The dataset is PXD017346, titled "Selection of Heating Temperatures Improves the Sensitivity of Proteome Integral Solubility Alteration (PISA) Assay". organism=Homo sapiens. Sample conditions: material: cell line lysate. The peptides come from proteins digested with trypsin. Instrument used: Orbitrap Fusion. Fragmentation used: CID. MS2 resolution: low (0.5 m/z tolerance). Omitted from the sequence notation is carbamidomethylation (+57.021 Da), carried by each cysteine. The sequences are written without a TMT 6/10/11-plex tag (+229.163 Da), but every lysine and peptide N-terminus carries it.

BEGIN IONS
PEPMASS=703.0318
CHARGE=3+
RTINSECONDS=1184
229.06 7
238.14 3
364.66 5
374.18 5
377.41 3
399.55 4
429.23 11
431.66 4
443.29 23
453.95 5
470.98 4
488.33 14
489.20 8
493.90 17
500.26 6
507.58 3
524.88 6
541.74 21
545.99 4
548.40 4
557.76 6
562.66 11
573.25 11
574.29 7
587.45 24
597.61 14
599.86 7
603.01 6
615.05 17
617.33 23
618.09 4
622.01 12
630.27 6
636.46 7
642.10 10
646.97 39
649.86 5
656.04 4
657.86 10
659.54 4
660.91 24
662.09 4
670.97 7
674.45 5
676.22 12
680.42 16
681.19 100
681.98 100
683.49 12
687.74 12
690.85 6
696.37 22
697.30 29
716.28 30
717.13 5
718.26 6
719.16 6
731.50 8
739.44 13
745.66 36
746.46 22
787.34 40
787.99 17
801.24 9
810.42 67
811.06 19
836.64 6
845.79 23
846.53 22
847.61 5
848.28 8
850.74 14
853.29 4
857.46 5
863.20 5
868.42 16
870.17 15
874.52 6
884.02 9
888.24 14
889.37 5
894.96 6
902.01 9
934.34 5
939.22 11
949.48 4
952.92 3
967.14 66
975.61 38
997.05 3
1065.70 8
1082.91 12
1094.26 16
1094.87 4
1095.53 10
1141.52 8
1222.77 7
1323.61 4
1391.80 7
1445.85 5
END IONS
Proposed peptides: {"LREQEQCFAVEALER": "99%"}
Theoretical neutral mass: 2106.0731 Da; Mass error: +0.2 ppm; Cleavages seen: 10 of 14; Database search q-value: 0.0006; Protein's organism: Homo sapiens
What each peak is: 443.29 = b(5)++ | 488.33 = y(4) | 587.45 = b(7)++ | 617.33 = y(5) | 660.91 = b(8)++ | 676.22 = y(11)++ | 696.37 = b(9)++ | 697.30 = p-H2O+++ | 716.28 = y(6) | 717.13 = y(6) iso1 | 731.50 = y(12)-H2O++ | 739.44 = b(4)-NH3 | 745.66 = b(10)++ | 787.34 = y(7) | 810.42 = b(11)++ | 845.79 = b(12)++ | 868.42 = b(5)-NH3 | 934.34 = y(8) | 967.14 = b(14)++ | 1094.26 = y(9) | 1391.80 = b(9)